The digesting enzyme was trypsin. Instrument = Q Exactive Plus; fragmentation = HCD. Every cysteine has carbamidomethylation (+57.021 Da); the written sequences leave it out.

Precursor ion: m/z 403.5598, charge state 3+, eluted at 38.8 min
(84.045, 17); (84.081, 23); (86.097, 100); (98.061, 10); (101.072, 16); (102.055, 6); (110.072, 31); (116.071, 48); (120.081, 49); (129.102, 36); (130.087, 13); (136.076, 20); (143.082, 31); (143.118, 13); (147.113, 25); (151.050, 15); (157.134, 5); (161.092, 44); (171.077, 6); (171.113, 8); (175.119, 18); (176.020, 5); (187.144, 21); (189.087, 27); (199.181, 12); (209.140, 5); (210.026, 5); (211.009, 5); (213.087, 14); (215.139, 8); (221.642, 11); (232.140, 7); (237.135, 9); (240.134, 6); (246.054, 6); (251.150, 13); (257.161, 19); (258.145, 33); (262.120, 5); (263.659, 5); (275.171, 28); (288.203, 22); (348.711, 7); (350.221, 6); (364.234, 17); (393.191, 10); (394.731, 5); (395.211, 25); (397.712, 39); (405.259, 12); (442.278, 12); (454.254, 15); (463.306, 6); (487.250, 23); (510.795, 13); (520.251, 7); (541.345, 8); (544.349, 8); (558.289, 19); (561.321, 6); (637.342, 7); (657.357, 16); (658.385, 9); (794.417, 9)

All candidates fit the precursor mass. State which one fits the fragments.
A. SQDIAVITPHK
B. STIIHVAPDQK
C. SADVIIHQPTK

B = STIIHVAPDQK. Matched b and y fragment ions: 2 for A, 11 for B and 2 for C.

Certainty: confident
What each peak is:
- 84.045: immonium Q-NH3
- 84.081: immonium K-NH3
- 86.097: immonium L/I
- 101.072: immonium Q
- 110.072: immonium H
- 129.102: y1-H2O
- 130.087: y1-NH3
- 143.118: int. VA-CO
- 147.113: y1
- 161.092: a2
- 171.077: b2-H2O
- 171.113: int. VA
- 187.144: int. TI-CO
- 189.087: b2
- 209.140: int. HV-CO
- 213.087: int. PD
- 215.139: int. TI
- 237.135: int. HV
- 251.150: int. IH
- 257.161: y2-H2O
- 258.145: y2-NH3
- 275.171: y2
- 350.221: int. IHV
- 364.234: int. IIH
- 397.712: y7++
- 454.254: y8++
- 463.306: int. IIHV
- 487.250: y4
- 510.795: y9++
- 558.289: y5
- 561.321: y10++
- 657.357: y6
- 794.417: y7